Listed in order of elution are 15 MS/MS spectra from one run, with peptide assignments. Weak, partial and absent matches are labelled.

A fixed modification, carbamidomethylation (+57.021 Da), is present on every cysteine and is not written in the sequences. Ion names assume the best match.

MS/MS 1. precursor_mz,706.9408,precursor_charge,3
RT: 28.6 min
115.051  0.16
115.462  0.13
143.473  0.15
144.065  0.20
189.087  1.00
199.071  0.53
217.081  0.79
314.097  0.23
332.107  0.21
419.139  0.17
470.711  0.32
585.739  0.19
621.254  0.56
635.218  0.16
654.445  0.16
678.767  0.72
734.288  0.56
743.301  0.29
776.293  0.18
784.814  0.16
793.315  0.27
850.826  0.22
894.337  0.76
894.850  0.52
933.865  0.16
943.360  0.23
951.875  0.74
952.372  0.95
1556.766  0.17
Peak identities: 470.711 -> y8^2, 585.739 -> y10^2 +N[Deamidated]D, 621.254 -> y11^2 +A, 678.767 -> y12^2 +D, 793.315 -> y14^2 +TQ, 850.826 -> y15^2 +D, 894.337 -> y16^2 +S, 951.875 -> y17^2 +D, 217.081 -> b2 +DT, 332.107 -> b3 +D, 419.139 -> b4 +S, 635.218 -> b6 +DT, 734.288 -> y13-NH3^2, 784.814 -> y14-NH3^2, 943.360 -> y17-NH3^2, 199.071 -> b2-H2O, 314.097 -> b3-H2O, 189.087 -> a2, 952.372 -> y17^2 M+1
Interpretation: DTDSDTQDAN[Deamidated]DSSCKSSER
Confidence: near certain, 99%

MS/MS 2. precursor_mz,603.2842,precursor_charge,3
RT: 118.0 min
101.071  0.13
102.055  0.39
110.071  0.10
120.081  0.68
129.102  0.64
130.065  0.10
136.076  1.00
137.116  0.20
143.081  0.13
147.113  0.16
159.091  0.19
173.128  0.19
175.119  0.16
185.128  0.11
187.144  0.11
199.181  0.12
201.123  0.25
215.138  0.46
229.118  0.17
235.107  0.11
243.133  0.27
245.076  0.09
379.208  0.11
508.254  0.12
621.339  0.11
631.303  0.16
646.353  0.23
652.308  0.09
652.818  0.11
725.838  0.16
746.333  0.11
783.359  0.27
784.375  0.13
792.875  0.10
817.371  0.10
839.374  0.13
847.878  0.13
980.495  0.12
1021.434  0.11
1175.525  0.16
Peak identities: 147.113 -> y1 +K, 631.303 -> y5, 746.333 -> y6 +D, 817.371 -> y7 +A, 1175.525 -> y11, 652.308 -> y12^2 +K, 725.838 -> y13^2 +F, 783.359 -> y14^2 +N[Deamidated], 847.878 -> y15^2 +E, 243.133 -> b2 +IE, 129.102 -> y1-H2O, 839.374 -> y15-NH3^2, 215.138 -> a2, 245.076 -> EN[Deamidated] internal, 102.055 -> imm. E, 120.081 -> imm. F, 136.076 -> imm. Y
Interpretation: IEN[Deamidated]FKSGVDADSSYFK
Confidence: near certain, 99%

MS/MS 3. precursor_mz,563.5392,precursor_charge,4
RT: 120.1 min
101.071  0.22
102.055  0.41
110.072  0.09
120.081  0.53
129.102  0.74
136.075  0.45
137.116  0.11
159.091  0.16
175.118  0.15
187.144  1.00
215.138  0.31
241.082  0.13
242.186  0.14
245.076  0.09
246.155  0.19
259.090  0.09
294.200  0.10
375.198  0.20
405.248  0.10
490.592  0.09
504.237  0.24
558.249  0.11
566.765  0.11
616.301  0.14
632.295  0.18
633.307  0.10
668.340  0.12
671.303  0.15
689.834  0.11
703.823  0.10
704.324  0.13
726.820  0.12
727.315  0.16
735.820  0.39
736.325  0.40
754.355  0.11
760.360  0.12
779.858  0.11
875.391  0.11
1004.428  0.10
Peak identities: 175.118 -> y1 +R, 246.155 -> y2 +A, 375.198 -> y3 +E, 504.237 -> y4 +E, 632.295 -> y5 +Q, 760.360 -> y6 +Q, 875.391 -> y7 +N[Deamidated], 1004.428 -> y8 +E, 566.765 -> y9^2 +K, 616.301 -> y10^2 +V, 689.834 -> y11^2 +F, 754.355 -> y12^2 +E, 242.186 -> b2 +LK, 405.248 -> b3 +Y, 558.249 -> y9-NH3^2, 101.071 -> imm. Q, 102.055 -> imm. E, 120.081 -> imm. F, 136.075 -> imm. Y
Interpretation: LKYPLEEFVKEN[Deamidated]QQEEAR
Confidence: very likely, 95%

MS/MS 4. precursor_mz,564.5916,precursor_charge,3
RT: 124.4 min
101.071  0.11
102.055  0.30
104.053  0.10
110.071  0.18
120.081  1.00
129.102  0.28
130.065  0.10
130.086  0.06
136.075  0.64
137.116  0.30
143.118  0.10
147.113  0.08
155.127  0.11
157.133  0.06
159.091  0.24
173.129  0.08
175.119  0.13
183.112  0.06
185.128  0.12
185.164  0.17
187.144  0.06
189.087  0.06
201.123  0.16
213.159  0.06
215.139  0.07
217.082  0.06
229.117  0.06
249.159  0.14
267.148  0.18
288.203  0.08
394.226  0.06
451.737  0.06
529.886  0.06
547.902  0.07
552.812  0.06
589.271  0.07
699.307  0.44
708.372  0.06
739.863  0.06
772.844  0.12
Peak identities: 175.119 -> y1 +R, 288.203 -> y2 +L, 394.226 -> y6^2, 451.737 -> y7^2 +D, 589.271 -> y9^2 +CN[Deamidated], 699.307 -> y11^2 +GY, 772.844 -> y12^2 +F, 267.148 -> a2, 102.055 -> imm. E, 120.081 -> imm. F, 136.075 -> imm. Y
Interpretation: FFGYCN[Deamidated]DVDRELR
Confidence: near certain, 99%

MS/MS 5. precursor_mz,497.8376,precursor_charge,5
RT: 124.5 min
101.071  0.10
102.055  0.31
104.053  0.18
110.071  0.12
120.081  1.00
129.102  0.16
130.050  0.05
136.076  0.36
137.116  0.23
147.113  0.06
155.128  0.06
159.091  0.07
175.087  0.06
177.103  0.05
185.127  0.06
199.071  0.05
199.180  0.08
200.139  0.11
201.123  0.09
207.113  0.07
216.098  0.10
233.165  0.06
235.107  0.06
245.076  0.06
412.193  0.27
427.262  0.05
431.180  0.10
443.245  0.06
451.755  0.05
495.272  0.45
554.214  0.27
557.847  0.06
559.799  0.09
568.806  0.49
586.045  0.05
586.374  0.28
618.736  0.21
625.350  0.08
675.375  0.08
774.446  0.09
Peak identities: 147.113 -> y1 +K, 675.375 -> y5, 774.446 -> y6 +V, 451.755 -> y7^2 +Q, 495.272 -> y8^2 +S, 568.806 -> y9^2 +F, 625.350 -> y10^2 +L, 431.180 -> b7^2, 554.214 -> b9^2 +MD, 618.736 -> b10^2 +E, 129.102 -> y1-H2O, 443.245 -> y7-NH3^2, 559.799 -> y9-H2O^2, 207.113 -> FS-CO internal, 216.098 -> SQ internal, 235.107 -> FS internal, 245.076 -> DE internal, 101.071 -> imm. Q, 102.055 -> imm. E, 104.053 -> imm. M, 110.071 -> imm. H, 120.081 -> imm. F, 136.076 -> imm. Y
Interpretation: HDKYMADMDELFSQVDEKRK
Confidence: very likely, 90%

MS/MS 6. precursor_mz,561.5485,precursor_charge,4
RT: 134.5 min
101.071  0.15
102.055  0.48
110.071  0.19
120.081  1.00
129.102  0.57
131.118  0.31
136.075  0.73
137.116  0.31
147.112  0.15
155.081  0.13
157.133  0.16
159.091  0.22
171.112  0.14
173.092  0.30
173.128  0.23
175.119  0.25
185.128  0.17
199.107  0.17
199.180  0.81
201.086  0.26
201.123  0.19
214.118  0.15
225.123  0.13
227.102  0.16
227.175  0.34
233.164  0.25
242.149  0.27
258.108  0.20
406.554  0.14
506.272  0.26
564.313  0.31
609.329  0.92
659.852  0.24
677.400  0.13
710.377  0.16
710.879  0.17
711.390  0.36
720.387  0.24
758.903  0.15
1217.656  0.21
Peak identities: 175.119 -> y1 +R, 564.313 -> y4 +FLE, 677.400 -> y5 +I, 1217.656 -> y10, 609.329 -> y10^2, 406.554 -> y10^3, 659.852 -> y11^2 +T, 710.377 -> y12^2 +T, 758.903 -> y13^2 +P, 506.272 -> y13^3, 227.175 -> b2 +II, 199.180 -> a2, 155.081 -> GP internal, 157.133 -> IA-CO internal, 171.112 -> PT-CO internal, 173.092 -> AE-CO internal, 185.128 -> IA internal, 199.107 -> PT internal, 201.086 -> AE internal, 227.102 -> PE internal, 258.108 -> AEG internal, 102.055 -> imm. E, 120.081 -> imm. F, 710.879 -> y12^2 M+1
Interpretation: IIAEGAN[Deamidated]GPTTPEADKIFLER
Confidence: likely, 80%
Competing matches: IIAEGANGPTTPEADKIFLER picked at isotope +1, long shot, 5%

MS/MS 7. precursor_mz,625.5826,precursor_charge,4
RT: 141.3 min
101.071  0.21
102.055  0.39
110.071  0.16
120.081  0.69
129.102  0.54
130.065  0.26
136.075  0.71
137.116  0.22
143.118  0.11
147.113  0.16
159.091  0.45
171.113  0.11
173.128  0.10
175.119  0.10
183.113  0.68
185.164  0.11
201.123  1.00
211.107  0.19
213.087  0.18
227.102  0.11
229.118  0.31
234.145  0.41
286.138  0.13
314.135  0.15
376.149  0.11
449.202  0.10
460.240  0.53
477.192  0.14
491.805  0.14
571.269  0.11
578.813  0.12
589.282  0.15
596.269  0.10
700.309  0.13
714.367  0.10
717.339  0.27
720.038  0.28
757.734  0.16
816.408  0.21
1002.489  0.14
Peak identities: 147.113 -> y1 +K, 234.145 -> y2 +S, 460.240 -> y4 +PE, 589.282 -> y5 +E, 717.339 -> y6 +Q, 816.408 -> y7 +V, 1002.489 -> y8 +W, 720.038 -> y19^3, 757.734 -> y20^3 +L, 229.118 -> b2 +EV, 129.102 -> y1-H2O, 571.269 -> y5-H2O, 286.138 -> y5-H2O^2, 700.309 -> y6-NH3, 211.107 -> b2-H2O, 102.055 -> a1, 201.123 -> a2, 143.118 -> GL-CO internal, 171.113 -> GL internal, 227.102 -> EP internal, 314.135 -> PES internal, 101.071 -> imm. Q, 159.091 -> imm. W
Interpretation: EVLN[Deamidated]GLGKVTEKDIWVQEPESK
Confidence: very likely, 85%

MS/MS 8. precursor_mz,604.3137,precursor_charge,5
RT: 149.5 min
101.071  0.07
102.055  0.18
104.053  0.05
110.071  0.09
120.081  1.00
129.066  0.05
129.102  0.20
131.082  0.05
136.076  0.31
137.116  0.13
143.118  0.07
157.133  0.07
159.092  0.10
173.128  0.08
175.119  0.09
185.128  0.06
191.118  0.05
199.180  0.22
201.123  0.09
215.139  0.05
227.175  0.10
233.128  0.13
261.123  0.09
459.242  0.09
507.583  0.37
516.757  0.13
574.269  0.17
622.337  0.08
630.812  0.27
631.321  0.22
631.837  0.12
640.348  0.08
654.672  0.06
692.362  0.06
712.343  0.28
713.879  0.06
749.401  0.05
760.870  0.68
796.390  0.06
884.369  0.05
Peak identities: 175.119 -> y1 +R, 459.242 -> y7^2, 516.757 -> y8^2 +D, 574.269 -> y9^2 +D, 630.812 -> y10^2 +I, 712.343 -> y11^2 +Y, 760.870 -> y12^2 +P, 507.583 -> y12^3, 796.390 -> y13^2 +A, 227.175 -> b2 +II, 640.348 -> b11^2, 713.879 -> b12^2 +F, 749.401 -> b13^2 +A, 631.837 -> b11-NH3^2, 199.180 -> a2, 173.128 -> LS-CO internal, 201.123 -> LS internal, 233.128 -> PY-CO internal, 261.123 -> PY internal, 101.071 -> imm. Q, 102.055 -> imm. E, 110.071 -> imm. H, 120.081 -> imm. F, 136.076 -> imm. Y
Interpretation: IIKDHLLEESTFAPYIDDLSEEQRR
Confidence: very likely, 90%

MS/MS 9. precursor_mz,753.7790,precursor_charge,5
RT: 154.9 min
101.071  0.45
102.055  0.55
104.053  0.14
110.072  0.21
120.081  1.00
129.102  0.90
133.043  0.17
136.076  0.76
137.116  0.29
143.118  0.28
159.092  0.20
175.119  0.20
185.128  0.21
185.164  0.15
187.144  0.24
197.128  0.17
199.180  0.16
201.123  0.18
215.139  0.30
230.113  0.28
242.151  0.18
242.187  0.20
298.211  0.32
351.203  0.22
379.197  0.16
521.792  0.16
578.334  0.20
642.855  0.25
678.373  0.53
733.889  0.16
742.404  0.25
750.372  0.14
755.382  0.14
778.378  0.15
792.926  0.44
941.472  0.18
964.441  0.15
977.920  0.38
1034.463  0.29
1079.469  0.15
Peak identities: 175.119 -> y1 +R, 521.792 -> y9^2, 578.334 -> y10^2 +I, 642.855 -> y11^2 +E, 678.373 -> y12^2 +A, 742.404 -> y13^2 +Q, 792.926 -> y14^2 +T, 242.187 -> b2 +LK, 977.920 -> b16^2, 1034.463 -> b17^2 +L, 733.889 -> y13-NH3^2, 750.372 -> prec-NH3^5, 101.071 -> imm. Q, 102.055 -> imm. E, 133.043 -> imm. C(cam), 136.076 -> imm. Y
Interpretation: LKN[Deamidated]SCISEEERDAYEELLTQAEIQGNINKVNR
Confidence: very likely, 90%

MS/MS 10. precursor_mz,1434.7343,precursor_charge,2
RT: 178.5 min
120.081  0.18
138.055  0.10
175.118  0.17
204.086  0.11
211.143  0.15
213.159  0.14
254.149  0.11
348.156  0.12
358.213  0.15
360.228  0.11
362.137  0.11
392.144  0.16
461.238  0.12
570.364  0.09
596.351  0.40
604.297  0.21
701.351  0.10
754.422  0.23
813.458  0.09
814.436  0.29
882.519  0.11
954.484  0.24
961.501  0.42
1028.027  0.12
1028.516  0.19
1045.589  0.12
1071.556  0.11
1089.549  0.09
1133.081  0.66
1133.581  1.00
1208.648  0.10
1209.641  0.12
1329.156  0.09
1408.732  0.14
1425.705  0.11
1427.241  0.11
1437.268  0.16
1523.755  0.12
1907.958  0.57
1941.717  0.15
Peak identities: 175.118 -> y1 +R, 596.351 -> y6, 754.422 -> y8 +GT, 882.519 -> y9 +K, 1045.589 -> y10 +Y, 1208.648 -> y11 +Y, 1408.732 -> y13 +SL, 1523.755 -> y14 +D, 1907.958 -> y18, 954.484 -> y18^2, 1028.027 -> y19^2 +F, 1133.081 -> y21^2 +PL, 213.159 -> b2 +VL, 360.228 -> b3 +F, 604.297 -> b5 +ED, 701.351 -> b6 +P, 814.436 -> b7 +L, 961.501 -> b8 +F, 1425.705 -> prec-H2O^2, 211.143 -> PL internal, 358.213 -> PLF internal, 392.144 -> FED internal, 120.081 -> imm. F, 1133.581 -> y21^2 M+1
Interpretation: VLFEDPLFPATDDSLYYKGTPGPAVR
Confidence: near certain, 99%

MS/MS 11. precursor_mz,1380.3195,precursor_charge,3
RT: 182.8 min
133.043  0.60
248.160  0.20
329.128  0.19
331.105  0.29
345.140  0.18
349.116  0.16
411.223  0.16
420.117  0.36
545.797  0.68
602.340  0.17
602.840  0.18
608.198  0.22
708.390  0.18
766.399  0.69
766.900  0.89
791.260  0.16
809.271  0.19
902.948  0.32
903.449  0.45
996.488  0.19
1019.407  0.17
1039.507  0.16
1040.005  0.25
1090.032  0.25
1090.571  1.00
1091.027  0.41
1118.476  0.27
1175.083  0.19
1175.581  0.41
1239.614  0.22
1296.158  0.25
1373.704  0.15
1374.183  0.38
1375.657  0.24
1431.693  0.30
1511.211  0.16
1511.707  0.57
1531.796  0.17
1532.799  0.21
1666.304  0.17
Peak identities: 248.160 -> y2 +TK, 411.223 -> y3 +Y, 708.390 -> y6 +PSL, 545.797 -> y9^2 +PER, 602.340 -> y10^2 +L, 1531.796 -> y13 +PCA, 766.399 -> y13^2, 902.948 -> y16^2 +GSE, 1039.507 -> y18^2 +SW, 1090.032 -> y19^2 +T, 1175.083 -> y21^2 +GI, 1239.614 -> y22^2 +Q[Deamidated], 1296.158 -> y23^2 +L, 1374.183 -> y25^2 +GV, 1511.211 -> y27^2 +CN, 349.116 -> b3 +STC, 608.198 -> b6 +SGD, 809.271 -> b9 +SGG, 1019.407 -> b11 +PL, 1118.476 -> b12 +V, 331.105 -> b3-H2O, 791.260 -> b9-H2O, 329.128 -> PCA internal, 420.117 -> CSGD internal, 133.043 -> imm. C(cam), 602.840 -> y10^2 M+1, 766.900 -> y13^2 M+1, 903.449 -> y16^2 M+1, 1040.005 -> y18^2 M+1, 1175.581 -> y21^2 M+1, 1532.799 -> y13 M+1
Interpretation: STCSGDSGGPLVCNGVLQ[Deamidated]GITSWGSEPCALPERPSLYTK
Confidence: toss-up, 60%
Competing matches: STCSGDSGGPLVCN[Deamidated]GVLQGITSWGSEPCALPERPSLYTK, long shot, 30%

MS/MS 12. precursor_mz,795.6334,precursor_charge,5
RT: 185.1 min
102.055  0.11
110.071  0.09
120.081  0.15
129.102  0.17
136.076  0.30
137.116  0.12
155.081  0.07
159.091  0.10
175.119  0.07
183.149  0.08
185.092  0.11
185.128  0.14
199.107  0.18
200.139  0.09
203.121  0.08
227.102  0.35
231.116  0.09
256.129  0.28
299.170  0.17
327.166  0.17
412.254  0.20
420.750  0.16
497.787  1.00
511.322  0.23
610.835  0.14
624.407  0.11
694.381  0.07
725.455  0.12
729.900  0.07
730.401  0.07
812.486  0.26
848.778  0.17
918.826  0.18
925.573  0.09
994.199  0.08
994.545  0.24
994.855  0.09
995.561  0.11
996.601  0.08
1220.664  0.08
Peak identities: 175.119 -> y1 +R, 420.750 -> y7^2, 497.787 -> y9^2 +PG, 1220.664 -> y11 +PE, 610.835 -> y11^2, 848.778 -> b24^3, 918.826 -> b26^3 +PI, 994.199 -> b28^3 +PE, 102.055 -> imm. E, 110.071 -> imm. H, 136.076 -> imm. Y
Interpretation: [Carbamyl]-AAAAKPNNLSLVVHGPGDLRLENYPIPEPGPNEVLLR
Confidence: toss-up, 60%

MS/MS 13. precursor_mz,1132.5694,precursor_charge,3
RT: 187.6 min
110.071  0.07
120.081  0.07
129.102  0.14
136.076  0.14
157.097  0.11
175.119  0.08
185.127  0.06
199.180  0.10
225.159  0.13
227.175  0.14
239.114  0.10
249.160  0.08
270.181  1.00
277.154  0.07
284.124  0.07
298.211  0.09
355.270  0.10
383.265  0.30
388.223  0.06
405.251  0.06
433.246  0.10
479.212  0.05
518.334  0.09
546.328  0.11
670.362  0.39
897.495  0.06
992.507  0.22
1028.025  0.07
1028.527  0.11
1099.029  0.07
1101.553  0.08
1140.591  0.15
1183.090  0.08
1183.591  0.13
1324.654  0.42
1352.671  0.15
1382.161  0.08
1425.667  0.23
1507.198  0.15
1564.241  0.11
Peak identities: 175.119 -> y1 +R, 670.362 -> y7, 897.495 -> y9 +NL, 1140.591 -> y11 +GW, 1352.671 -> y13 +PD, 992.507 -> y19^2, 1028.025 -> y20^2 +A, 1101.553 -> y21^2 +F, 1183.090 -> y22^2 +Y, 1324.654 -> y25^2 +PAD, 1382.161 -> y26^2 +D, 1425.667 -> y27^2 +S, 1507.198 -> y28^2 +Y, 157.097 -> b2 +GV, 270.181 -> b3 +I, 383.265 -> b4 +L, 546.328 -> b5 +Y, 129.102 -> a2, 355.270 -> a4, 518.334 -> a5, 199.180 -> IL-CO internal, 227.175 -> IL internal, 249.160 -> LY-CO internal, 277.154 -> LY internal, 284.124 -> DPA internal, 479.212 -> LYSD internal, 120.081 -> imm. F, 136.076 -> imm. Y, 1028.527 -> y20^2 M+1, 1183.591 -> y22^2 M+1
Interpretation: GVILYSDPADYFAPGVKSYPDGWNLPGGGVQR
Confidence: very likely, 90%

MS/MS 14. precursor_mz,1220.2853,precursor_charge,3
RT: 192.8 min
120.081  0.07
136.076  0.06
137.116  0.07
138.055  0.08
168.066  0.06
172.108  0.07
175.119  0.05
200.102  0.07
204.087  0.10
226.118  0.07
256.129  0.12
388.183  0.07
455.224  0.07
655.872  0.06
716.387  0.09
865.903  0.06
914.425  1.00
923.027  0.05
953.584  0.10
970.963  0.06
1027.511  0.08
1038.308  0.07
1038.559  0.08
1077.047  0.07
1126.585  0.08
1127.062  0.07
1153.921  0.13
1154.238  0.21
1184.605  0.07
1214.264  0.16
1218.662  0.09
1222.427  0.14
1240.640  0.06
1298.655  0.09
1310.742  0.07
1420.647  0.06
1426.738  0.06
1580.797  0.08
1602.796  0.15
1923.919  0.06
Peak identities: 175.119 -> y1 +R, 865.903 -> y14^2, 914.425 -> y15^2 +P, 970.963 -> y16^2 +I, 1027.511 -> y17^2 +L, 1077.047 -> y18^2 +V, 1126.585 -> y19^2 +V, 1240.640 -> y21^2 +LD, 1602.796 -> y28^2, 1153.921 -> y31^3 +PAS, 200.102 -> b2 +QA, 455.224 -> b5 +PAS, 1923.919 -> y16-NH3, 172.108 -> a2, 1214.264 -> prec-H2O^3, 226.118 -> PQ internal, 256.129 -> PAS internal, 120.081 -> imm. F
Interpretation: QAPASPQEAALDLDVVLIPPPEAFRDTQPEQCR
Confidence: very likely, 90%

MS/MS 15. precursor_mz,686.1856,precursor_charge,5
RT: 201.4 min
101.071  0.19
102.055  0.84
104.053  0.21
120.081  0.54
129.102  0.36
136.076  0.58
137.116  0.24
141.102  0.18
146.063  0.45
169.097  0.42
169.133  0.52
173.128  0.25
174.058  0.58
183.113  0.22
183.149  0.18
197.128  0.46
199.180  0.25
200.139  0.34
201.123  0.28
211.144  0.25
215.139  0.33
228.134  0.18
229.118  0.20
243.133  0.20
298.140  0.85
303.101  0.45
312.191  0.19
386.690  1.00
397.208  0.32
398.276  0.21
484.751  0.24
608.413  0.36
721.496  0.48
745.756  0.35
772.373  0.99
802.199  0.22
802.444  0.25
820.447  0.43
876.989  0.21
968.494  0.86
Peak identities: 772.373 -> y6, 386.690 -> y6^2, 968.494 -> y8 +PV, 484.751 -> y8^2, 398.276 -> b4, 608.413 -> b6 +PL, 721.496 -> b7 +L, 141.102 -> b3-H2O^2, 228.134 -> GAV internal, 298.140 -> EPA internal, 312.191 -> PLT internal, 397.208 -> PAEV internal, 101.071 -> imm. Q, 102.055 -> imm. E, 136.076 -> imm. Y
Interpretation: KLGVPLLPLTPAIYTGAVEEPAEVPVPEQGWR
Confidence: toss-up, 60%

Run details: The sample was taken from Homo sapiens. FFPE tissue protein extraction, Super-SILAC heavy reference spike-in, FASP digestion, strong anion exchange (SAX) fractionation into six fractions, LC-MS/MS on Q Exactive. Experimental condition: material: prostate tissue (FFPE radical prostatectomy); extract: whole cell protein extract, SAX fractionated; method: Super-SILAC spike-in reference, Q Exactive. The enzyme used for digestion was trypsin. Fragmentation was carried out by HCD.